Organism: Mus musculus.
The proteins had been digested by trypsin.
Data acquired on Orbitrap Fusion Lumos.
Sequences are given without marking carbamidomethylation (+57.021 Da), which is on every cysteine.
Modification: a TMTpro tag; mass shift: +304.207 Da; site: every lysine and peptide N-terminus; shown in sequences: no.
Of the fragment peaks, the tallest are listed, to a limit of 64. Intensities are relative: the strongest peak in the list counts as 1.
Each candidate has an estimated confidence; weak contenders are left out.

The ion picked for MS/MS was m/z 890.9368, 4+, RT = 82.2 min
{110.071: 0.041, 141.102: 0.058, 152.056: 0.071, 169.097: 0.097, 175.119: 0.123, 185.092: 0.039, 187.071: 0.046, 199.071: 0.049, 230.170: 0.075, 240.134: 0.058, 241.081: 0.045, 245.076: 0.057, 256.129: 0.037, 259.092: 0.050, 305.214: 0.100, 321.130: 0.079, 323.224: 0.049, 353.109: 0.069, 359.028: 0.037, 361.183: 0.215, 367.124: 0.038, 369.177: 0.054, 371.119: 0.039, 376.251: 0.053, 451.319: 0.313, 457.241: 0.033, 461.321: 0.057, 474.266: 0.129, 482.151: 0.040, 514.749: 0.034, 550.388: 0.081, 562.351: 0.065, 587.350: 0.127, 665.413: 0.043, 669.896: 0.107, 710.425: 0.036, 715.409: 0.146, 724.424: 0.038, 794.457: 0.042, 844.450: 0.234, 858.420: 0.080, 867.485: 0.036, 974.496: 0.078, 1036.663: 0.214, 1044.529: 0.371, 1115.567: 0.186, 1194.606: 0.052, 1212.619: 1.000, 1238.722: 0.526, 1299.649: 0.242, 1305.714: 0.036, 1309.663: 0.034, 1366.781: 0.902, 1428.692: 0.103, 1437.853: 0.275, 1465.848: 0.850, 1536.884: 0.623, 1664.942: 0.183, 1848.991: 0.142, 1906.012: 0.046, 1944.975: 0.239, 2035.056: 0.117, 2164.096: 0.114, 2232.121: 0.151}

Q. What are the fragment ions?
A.
- y1+, 175.119
- y3+, 361.183
- y4+, 474.266
- y5+, 587.350
- y6+, 715.409
- y7+, 844.450
- y9+, 1044.529
- y10+, 1115.567
- y11+, 1212.619
- y12+, 1299.649
- y13+, 1428.692
- b1+, 376.251
- b3++, 461.321
- b4+, 1036.663
- b5++, 562.351
- b6+, 1238.722
- b7+, 1366.781
- b8+, 1465.848
- b9+, 1536.884
- b10+, 1664.942
- y4-NH3+, 457.241
- y11-H2O+, 1194.606
- b8-H2O++, 724.424
- b11-H3PO4++, 867.485
- b12-H3PO4+, 1848.991
- b13-H3PO4+, 1906.012
- b14-H3PO4+, 2035.056
- b15-H3PO4+, 2164.096
- a8+, 1437.853
- int(PA-CO), 141.102
- int(PA), 169.097
- int(SP), 185.092
- int(GE), 187.071
- int(PAA), 240.134
- int(EE-H2O), 241.081
- int(SPA), 256.129
- int(EE), 259.092
- int(PAAE), 369.177
- cleaved tag, 305.214

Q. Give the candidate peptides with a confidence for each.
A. ALKDSDQVAQS[Phospho]DGEESPAAEEQLLGER
Confidence: almost certain

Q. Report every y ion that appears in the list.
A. y1, y3, y4, y5, y6, y7, y9, y10, y11, y12 and y13.

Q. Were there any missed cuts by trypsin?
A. 1 missed: after K3.

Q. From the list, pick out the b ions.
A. b1, b3, b4, b5, b6, b7, b8, b9 and b10.

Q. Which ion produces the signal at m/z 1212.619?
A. m/z 1212.619 is due to y11+, that is, the last 11 residues (PAAEEQLLGER), charge 1+.